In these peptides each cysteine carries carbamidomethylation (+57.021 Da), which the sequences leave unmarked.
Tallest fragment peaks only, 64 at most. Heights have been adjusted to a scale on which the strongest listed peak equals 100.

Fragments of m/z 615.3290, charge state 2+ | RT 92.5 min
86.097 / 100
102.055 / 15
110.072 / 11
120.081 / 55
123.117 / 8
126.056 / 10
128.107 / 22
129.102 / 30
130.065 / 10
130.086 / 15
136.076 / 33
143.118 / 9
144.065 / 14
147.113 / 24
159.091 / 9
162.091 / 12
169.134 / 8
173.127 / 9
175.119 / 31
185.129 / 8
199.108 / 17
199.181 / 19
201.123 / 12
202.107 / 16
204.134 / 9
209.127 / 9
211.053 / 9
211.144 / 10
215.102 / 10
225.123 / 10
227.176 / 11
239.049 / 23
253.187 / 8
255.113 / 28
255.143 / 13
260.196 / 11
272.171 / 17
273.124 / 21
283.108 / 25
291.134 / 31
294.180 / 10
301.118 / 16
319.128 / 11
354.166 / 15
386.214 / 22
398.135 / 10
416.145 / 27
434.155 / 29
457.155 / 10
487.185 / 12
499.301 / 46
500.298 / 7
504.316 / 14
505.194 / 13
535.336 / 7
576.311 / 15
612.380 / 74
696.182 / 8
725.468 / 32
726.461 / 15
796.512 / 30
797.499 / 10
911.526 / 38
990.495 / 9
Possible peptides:
* [Acetyl]-EFDALLINPR - 0.75
Peak identities: L/I immonium = 86.097, y5+ = 612.380, F immonium = 120.081, y4+ = 499.301, y8+ = 911.526, y6+ = 725.468, y1+ = 175.119, a2+ = 291.134, y7+ = 796.512, b3+ = 434.155, b3-H2O+ = 416.145, y3+ = 386.214, int(LL-CO) = 199.181, y2+ = 272.171, b2-H2O+ = 301.118, E immonium = 102.055, a1+ = 144.065, y2-NH3+ = 255.143, b4+ = 505.194, b4-H2O+ = 487.185, b2+ = 319.128, int(LL) = 227.176, int(AL) = 185.129

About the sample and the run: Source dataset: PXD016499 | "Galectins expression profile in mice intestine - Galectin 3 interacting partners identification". This one is from Mus musculus. Sample conditions: strain: C57BL/6; material: jejunum enterocytes. The protein sample was treated with trypsin for digestion. Note that fragmentation was by HCD.